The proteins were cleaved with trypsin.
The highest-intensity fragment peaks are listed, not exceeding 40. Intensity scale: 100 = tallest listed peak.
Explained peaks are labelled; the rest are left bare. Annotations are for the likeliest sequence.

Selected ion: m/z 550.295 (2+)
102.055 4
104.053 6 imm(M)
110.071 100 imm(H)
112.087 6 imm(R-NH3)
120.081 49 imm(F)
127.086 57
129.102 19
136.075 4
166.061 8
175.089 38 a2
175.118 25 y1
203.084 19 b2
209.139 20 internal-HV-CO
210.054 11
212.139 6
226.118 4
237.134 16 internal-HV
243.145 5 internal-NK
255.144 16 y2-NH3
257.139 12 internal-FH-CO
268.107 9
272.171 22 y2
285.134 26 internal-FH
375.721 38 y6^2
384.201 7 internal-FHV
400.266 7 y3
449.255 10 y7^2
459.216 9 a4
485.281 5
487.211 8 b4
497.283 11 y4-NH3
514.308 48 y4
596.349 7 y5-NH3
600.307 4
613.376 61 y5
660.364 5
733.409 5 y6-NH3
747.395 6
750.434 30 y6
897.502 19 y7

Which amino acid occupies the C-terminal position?
R (arginine).

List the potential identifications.
AMFHVNKPR
Posterior probability: 99%

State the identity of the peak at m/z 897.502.
The ion at m/z 897.502 is y7, corresponding to the last 7 residues (FHVNKPR), charge 1+.